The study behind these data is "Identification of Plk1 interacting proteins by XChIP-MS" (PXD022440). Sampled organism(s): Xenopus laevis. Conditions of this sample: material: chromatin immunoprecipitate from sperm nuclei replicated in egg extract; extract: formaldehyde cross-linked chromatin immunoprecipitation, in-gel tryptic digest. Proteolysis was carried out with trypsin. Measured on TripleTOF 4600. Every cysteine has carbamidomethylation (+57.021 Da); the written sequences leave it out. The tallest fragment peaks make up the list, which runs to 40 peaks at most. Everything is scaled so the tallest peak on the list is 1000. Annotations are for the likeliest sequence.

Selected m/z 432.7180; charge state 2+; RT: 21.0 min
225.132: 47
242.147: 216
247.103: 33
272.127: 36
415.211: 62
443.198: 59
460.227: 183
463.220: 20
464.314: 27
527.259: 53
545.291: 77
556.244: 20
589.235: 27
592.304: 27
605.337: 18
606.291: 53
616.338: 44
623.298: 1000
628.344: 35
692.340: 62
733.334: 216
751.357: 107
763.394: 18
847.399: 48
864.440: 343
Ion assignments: 460.227 (y4), 623.298 (y5), 751.357 (y6), 242.147 (b2), 443.198 (y4-NH3)
Ranked matches:
  IQYGNNR (prob. 0.95)
Monoisotopic mass: 863.4250 Da
Error: -4.1 ppm
Intensity explained: 55%
Bond coverage: 3 of 6
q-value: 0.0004
Observed mass: 863.421 Da
Order not fixed by the main ion series: G4-R7